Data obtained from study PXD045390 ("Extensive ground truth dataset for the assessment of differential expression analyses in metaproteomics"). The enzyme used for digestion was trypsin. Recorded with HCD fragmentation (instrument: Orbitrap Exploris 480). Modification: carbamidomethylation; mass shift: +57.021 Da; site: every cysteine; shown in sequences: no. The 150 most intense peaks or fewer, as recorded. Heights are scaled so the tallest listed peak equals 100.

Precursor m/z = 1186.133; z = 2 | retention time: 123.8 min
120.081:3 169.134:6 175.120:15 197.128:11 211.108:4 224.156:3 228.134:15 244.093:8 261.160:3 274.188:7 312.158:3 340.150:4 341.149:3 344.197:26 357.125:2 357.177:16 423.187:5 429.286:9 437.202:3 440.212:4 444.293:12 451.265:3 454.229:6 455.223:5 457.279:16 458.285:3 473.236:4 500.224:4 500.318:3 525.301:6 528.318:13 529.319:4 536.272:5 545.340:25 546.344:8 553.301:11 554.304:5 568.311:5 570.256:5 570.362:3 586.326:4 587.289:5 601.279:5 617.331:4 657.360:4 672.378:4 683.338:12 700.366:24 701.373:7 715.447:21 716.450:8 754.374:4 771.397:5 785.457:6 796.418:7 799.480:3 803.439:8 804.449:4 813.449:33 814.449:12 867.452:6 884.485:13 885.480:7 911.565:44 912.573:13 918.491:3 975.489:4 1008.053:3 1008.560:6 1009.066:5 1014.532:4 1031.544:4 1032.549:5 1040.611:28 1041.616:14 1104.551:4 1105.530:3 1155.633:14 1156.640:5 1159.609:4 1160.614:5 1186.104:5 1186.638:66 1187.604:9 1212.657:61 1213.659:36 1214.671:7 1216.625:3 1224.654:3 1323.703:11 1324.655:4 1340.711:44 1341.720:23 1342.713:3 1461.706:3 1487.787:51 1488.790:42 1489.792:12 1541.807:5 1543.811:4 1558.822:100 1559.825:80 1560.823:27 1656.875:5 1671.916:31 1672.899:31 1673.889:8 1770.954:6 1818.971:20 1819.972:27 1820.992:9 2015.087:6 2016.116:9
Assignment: LNEPVFIAFQGDEPVGITGLVR
ID confidence: 98%
Molecular formula: C109H171N27O32
Matched intensity: 81%
Bonds covered: 17 of 21
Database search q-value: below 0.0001
Measured neutral mass: 2370.251 Da
Order not fixed by the main ion series: L1-N2, P14-V15, G16-I17, G19-L20
Fragment assignments: F immonium (120.081); internal-PV-CO (169.134); y1+ (175.120); internal-PV (197.128); b2-NH3+ (211.108); b2+ (228.134); internal-NE (244.093); internal-FI (261.160); y2+ (274.188); b3-NH3+ (340.150); internal-PVF (344.197); b3+ (357.177); b4-NH3+ (437.202); internal-NEPV (440.212); y4+ (444.293); b4+ (454.229); internal-PVFI (457.279); internal-PVFI iso1 (458.285); internal-EPVF (473.236); a5+ (525.301); y5-NH3+ (528.318); y5-NH3+ iso1 (529.319); b5-NH3+ (536.272); y5+ (545.340); y5+ iso1 (546.344); b5+ (553.301); b5+ iso1 (554.304); b6-NH3+ (683.338); b6+ (700.366); b6+ iso1 (701.373); y7+ (715.447); y7+ iso1 (716.450); y15-NH3++ (771.397); a7+ (785.457); b7-NH3+ (796.418); b7+ (813.449); b7+ iso1 (814.449); b8-NH3+ (867.452); b8+ (884.485); b8+ iso1 (885.480); y9+ (911.565); y9+ iso1 (912.573); y19++ (1008.053); y19++ iso1 (1008.560); y19++ iso2 (1009.066); b9-NH3+ (1014.532); b9+ (1031.544); b9+ iso1 (1032.549); y10+ (1040.611); y10+ iso1 (1041.616); y11+ (1155.633); y11+ iso1 (1156.640); b10+ (1159.609); b10+ iso1 (1160.614); y12+ (1212.657); y12+ iso1 (1213.659); y12+ iso2 (1214.671); b11+ (1216.625); y13-NH3+ (1323.703); y13+ (1340.711); y13+ iso1 (1341.720); y13+ iso2 (1342.713); y14+ (1487.787); y14+ iso1 (1488.790); y14+ iso2 (1489.792); y15-NH3+ (1541.807); y15+ (1558.822); y15+ iso1 (1559.825); y15+ iso2 (1560.823); y16+ (1671.916); y17+ (1818.971); y17+ iso1 (1819.972); y19+ (2015.087)